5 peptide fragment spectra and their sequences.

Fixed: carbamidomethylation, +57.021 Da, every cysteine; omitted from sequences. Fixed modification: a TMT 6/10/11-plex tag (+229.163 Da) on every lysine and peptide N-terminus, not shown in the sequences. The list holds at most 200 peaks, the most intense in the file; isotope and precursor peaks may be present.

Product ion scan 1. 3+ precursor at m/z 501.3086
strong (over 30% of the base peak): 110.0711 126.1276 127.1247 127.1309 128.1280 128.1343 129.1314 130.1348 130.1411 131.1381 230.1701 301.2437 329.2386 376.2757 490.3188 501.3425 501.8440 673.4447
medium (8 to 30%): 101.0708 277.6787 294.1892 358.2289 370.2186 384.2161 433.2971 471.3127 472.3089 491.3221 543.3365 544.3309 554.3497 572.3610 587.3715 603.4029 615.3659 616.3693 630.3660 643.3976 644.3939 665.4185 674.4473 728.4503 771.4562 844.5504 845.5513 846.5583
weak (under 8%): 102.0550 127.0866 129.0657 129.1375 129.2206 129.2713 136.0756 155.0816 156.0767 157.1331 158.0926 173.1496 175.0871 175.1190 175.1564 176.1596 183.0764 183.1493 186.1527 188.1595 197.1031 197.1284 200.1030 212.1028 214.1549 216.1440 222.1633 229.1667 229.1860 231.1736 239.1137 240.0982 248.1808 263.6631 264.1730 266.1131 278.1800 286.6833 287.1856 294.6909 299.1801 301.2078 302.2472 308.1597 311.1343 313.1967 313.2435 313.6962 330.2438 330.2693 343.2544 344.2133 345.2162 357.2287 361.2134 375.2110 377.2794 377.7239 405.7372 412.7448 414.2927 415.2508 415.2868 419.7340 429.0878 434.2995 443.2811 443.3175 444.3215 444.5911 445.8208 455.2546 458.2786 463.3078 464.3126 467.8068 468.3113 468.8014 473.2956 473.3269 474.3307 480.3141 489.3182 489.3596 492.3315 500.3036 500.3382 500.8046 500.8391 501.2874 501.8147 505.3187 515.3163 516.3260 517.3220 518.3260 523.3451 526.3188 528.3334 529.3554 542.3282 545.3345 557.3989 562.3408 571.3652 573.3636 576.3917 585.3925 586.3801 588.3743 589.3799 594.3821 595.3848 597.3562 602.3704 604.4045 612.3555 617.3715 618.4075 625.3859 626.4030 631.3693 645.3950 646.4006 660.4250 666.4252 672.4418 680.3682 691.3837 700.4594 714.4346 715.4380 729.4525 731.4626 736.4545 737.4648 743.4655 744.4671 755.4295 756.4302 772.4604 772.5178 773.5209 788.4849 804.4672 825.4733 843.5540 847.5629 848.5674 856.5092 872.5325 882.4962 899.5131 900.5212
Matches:
- QITAQQINK: confident
Molecular formula: C60[13C]8H118N16[15N]2O19
Calculated monoisotopic mass: 1500.9030 Da
Share of listed intensity explained: 45%
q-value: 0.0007
Species: Rattus norvegicus
Neutral mass: 1500.904 Da
Ions assigned: 101.0708 [Q immonium], 126.1276 [reporter], 127.1247 [reporter], 127.1309 [reporter], 128.1280 [reporter], 128.1343 [reporter], 129.1314 [reporter], 129.1375 [reporter], 130.1348 [reporter], 130.1411 [reporter], 131.1381 [reporter], 230.1701 [intact tag], 231.1736 [intact tag 13C], 358.2289 [b1], 376.2757 [y1], 377.2794 [y1 13C], 443.3175 [a2], 471.3127 [b2], 472.3089 [y2-H2O], 473.2956 [y2-NH3], 490.3188 [y2], 491.3221 [y2 13C], 554.3497 [b3-H2O], 572.3610 [b3], 573.3636 [b3 13C], 585.3925 [y3-H2O], 586.3801 [y3-NH3], 603.4029 [y3], 604.4045 [y3 13C], 625.3859 [b4-H2O], 643.3976 [b4], 714.4346 [y4-NH3], 715.4380 [y4-NH3 13C], 731.4626 [y4], 743.4655 [a5], 744.4671 [a5 13C], 771.4562 [b5], 772.4604 [b5 13C], 882.4962 [b6-NH3], 899.5131 [b6], 900.5212 [b6 13C]

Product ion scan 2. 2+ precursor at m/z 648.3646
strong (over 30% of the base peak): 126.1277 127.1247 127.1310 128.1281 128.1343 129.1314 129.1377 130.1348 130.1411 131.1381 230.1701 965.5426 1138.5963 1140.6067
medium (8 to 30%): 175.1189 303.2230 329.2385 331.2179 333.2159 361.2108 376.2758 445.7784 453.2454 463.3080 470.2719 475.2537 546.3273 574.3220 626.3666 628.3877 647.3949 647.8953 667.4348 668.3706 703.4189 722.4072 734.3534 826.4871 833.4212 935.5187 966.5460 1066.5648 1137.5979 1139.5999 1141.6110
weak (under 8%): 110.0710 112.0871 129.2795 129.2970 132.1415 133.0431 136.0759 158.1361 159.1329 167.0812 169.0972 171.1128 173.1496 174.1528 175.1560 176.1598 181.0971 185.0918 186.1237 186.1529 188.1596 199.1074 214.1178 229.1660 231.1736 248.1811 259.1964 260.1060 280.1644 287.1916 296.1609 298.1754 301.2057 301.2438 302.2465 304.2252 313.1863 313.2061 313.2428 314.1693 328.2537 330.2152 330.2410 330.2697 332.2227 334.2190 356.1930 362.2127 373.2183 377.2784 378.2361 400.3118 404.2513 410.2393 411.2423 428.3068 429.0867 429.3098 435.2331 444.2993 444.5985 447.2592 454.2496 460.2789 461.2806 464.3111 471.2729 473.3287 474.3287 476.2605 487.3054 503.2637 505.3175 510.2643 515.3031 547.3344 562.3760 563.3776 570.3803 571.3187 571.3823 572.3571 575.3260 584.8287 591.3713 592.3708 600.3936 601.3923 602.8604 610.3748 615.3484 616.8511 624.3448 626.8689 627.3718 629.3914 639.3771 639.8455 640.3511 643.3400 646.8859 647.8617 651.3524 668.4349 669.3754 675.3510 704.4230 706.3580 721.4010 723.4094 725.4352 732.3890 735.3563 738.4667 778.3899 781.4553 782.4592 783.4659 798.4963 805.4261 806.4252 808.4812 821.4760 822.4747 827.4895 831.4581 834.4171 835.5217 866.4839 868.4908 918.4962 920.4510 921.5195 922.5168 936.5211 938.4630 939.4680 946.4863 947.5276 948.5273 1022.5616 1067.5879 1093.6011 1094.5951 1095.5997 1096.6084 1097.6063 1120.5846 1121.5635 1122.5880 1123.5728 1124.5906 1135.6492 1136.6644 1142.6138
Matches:
- MNVCVSK: confident
Molecular formula: C49[13C]8H100N12[15N]2O15S2
Calculated monoisotopic mass: 1294.7143 Da
Share of listed intensity explained: 58%
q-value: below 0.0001
Species: Rattus norvegicus
Neutral mass: 1294.715 Da
Ions assigned: 126.1277 [reporter], 127.1247 [reporter], 127.1310 [reporter], 128.1281 [reporter], 128.1343 [reporter], 129.1314 [reporter], 129.1377 [reporter], 130.1348 [reporter], 130.1411 [reporter], 131.1381 [reporter], 132.1415 [reporter 13C], 133.0431 [C(cam) immonium], 230.1701 [intact tag], 231.1736 [intact tag 13C], 333.2159 [a1], 334.2190 [a1 13C], 361.2108 [b1], 362.2127 [b1 13C], 376.2758 [y1], 377.2784 [y1 13C], 447.2592 [a2], 463.3080 [y2], 464.3111 [y2 13C], 475.2537 [b2], 476.2605 [b2 13C], 546.3273 [a3], 547.3344 [a3 13C], 562.3760 [y3], 563.3776 [y3 13C], 574.3220 [b3], 575.3260 [b3 13C], 639.8455 [precursor-NH3^2], 640.3511 [precursor-NH3^2 13C], 706.3580 [a4], 722.4072 [y4], 723.4094 [y4 13C], 734.3534 [b4], 735.3563 [b4 13C], 805.4261 [a5], 806.4252 [a5 13C], 821.4760 [y5], 822.4747 [y5 13C], 833.4212 [b5], 834.4171 [b5 13C], 918.4962 [y6-NH3], 920.4510 [b6], 935.5187 [y6], 936.5211 [y6 13C]

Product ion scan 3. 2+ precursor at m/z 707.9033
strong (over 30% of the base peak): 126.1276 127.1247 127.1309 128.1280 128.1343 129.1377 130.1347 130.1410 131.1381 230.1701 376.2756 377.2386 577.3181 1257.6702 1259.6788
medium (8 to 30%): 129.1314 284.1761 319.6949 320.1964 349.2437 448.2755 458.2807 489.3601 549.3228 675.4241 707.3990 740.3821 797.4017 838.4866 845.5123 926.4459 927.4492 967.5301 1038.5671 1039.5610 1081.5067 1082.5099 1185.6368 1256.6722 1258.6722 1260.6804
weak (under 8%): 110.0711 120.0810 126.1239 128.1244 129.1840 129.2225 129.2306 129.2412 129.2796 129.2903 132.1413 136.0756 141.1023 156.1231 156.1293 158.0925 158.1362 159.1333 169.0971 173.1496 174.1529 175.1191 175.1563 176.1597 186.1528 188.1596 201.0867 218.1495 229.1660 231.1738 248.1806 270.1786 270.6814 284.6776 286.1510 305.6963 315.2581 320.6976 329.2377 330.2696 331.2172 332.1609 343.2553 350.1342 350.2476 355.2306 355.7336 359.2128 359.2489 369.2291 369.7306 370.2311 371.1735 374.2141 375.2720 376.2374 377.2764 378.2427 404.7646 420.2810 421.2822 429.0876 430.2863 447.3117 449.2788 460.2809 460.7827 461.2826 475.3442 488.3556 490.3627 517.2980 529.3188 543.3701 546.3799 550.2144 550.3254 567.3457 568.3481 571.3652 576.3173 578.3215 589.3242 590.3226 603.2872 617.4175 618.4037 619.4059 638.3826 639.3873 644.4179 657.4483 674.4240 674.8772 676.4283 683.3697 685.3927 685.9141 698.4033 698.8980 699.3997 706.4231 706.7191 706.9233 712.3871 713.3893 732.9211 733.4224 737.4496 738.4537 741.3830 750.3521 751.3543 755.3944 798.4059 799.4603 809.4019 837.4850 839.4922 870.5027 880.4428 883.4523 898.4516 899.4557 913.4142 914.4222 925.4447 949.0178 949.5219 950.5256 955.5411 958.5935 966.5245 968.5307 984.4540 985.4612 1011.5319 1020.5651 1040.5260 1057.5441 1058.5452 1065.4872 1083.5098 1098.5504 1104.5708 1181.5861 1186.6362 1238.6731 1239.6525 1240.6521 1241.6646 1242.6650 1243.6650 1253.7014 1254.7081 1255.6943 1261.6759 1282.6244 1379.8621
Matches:
- FAEYGEIK: confident
Molecular formula: C61[13C]8H105N11[15N]2O18
Calculated monoisotopic mass: 1413.7910 Da
Share of listed intensity explained: 68%
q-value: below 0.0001
Species: Rattus norvegicus
Neutral mass: 1413.792 Da
Ions assigned: 120.0810 [F immonium], 126.1239 [reporter], 126.1276 [reporter], 127.1247 [reporter], 127.1309 [reporter], 128.1244 [reporter], 128.1280 [reporter], 128.1343 [reporter], 129.1314 [reporter], 129.1377 [reporter], 130.1347 [reporter], 130.1410 [reporter], 131.1381 [reporter], 132.1413 [reporter 13C], 136.0756 [Y immonium], 230.1701 [intact tag], 231.1738 [intact tag 13C], 349.2437 [a1], 350.1342 [internal EYG], 350.2476 [a1 13C], 359.2489 [y1-NH3], 376.2756 [y1], 377.2386 [b1], 377.2764 [y1 13C], 378.2427 [b1 13C], 420.2810 [a2], 421.2822 [a2 13C], 448.2755 [b2], 449.2788 [b2 13C], 489.3601 [y2], 490.3627 [y2 13C], 549.3228 [a3], 550.3254 [a3 13C], 577.3181 [b3], 578.3215 [b3 13C], 618.4037 [y3], 619.4059 [y3 13C], 675.4241 [y4], 676.4283 [y4 13C], 698.8980 [precursor-H2O^2], 699.3997 [precursor-H2O^2 13C], 712.3871 [a4], 713.3893 [a4 13C], 740.3821 [b4], 741.3830 [b4 13C], 797.4017 [b5], 798.4059 [b5 13C], 838.4866 [y5], 839.4922 [y5 13C], 898.4516 [a6], 899.4557 [a6 13C], 926.4459 [b6], 927.4492 [b6 13C], 949.5219 [y6-H2O], 950.5256 [y6-H2O 13C], 967.5301 [y6], 968.5307 [y6 13C], 1020.5651 [y7-H2O], 1038.5671 [y7]

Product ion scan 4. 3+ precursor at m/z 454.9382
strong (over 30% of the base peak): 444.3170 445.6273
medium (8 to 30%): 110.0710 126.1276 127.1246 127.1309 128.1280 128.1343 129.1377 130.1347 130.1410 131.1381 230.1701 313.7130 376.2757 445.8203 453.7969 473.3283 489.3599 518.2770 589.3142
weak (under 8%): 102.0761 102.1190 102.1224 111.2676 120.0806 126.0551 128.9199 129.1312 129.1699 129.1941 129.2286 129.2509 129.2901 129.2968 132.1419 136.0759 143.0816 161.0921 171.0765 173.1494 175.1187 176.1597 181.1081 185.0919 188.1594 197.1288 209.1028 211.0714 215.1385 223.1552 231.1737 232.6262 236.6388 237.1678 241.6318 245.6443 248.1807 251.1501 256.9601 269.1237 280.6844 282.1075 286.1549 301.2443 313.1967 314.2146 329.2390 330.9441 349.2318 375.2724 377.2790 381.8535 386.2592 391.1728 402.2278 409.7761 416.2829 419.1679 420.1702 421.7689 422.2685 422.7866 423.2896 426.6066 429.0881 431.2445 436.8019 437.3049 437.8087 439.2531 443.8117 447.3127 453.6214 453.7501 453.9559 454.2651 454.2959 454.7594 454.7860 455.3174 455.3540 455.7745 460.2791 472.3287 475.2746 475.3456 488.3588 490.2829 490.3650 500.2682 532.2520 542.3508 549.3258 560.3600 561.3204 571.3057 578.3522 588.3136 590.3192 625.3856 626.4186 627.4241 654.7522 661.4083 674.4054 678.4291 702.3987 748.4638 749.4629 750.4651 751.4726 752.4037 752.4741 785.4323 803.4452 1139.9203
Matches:
- NSSAITSPK: confident
Molecular formula: C53[13C]8H105N13[15N]2O19
Calculated monoisotopic mass: 1361.7920 Da
Share of listed intensity explained: 39%
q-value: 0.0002
Species: Rattus norvegicus
Neutral mass: 1361.793 Da
Ions assigned: 126.1276 [reporter], 127.1246 [reporter], 127.1309 [reporter], 128.1280 [reporter], 128.1343 [reporter], 129.1312 [reporter], 129.1377 [reporter], 130.1347 [reporter], 130.1410 [reporter], 131.1381 [reporter], 132.1419 [reporter 13C], 230.1701 [intact tag], 231.1737 [intact tag 13C], 237.1678 [y2^2], 280.6844 [y3^2], 376.2757 [y1], 377.2790 [y1 13C], 431.2445 [b2], 455.3174 [y2-H2O], 473.3283 [y2], 490.2829 [a3], 500.2682 [b3-H2O], 518.2770 [b3], 542.3508 [y3-H2O], 560.3600 [y3], 561.3204 [a4], 571.3057 [b4-H2O], 589.3142 [b4], 590.3192 [b4 13C], 661.4083 [y4], 674.4054 [a5], 702.3987 [b5], 785.4323 [b6-H2O], 803.4452 [b6]

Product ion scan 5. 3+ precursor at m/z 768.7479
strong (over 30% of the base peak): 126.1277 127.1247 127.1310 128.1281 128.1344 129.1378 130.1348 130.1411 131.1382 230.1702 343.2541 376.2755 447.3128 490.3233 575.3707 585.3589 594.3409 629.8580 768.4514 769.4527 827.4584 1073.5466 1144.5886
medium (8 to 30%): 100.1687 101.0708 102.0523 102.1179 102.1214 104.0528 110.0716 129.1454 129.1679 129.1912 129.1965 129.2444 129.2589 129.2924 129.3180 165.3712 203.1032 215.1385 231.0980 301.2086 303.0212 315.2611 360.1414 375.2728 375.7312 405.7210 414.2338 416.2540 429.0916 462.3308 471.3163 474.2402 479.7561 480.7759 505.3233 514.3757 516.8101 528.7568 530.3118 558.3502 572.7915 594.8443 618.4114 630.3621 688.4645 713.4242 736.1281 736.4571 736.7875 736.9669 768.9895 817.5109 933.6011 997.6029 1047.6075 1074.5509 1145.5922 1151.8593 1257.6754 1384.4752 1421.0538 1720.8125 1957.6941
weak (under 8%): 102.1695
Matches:
- AGLNQNMDAITEELQAK: confident
Molecular formula: C92[13C]8H168N24[15N]2O33S
Calculated monoisotopic mass: 2303.2197 Da
Share of listed intensity explained: 54%
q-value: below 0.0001
Species: Rattus norvegicus
Neutral mass: 2303.222 Da
Ions assigned: 101.0708 [Q immonium], 104.0528 [M immonium], 126.1277 [reporter], 127.1247 [reporter], 127.1310 [reporter], 128.1281 [reporter], 128.1344 [reporter], 129.1378 [reporter], 129.1454 [reporter], 130.1348 [reporter], 130.1411 [reporter], 131.1382 [reporter], 230.1702 [intact tag], 301.2086 [b1], 360.1414 [internal TEE], 376.2755 [y1], 447.3128 [y2], 471.3163 [b3], 558.3502 [y3-NH3], 575.3707 [y3], 585.3589 [b4], 688.4645 [y4], 713.4242 [b5], 817.5109 [y5], 827.4584 [b6], 1047.6075 [y7], 1073.5466 [b8], 1074.5509 [b8 13C], 1144.5886 [b9], 1145.5922 [b9 13C], 1257.6754 [b10]

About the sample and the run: The sample was obtained from Rattus norvegicus. For digestion, trypsin was used. Instrument for these spectra: LTQ Orbitrap Elite.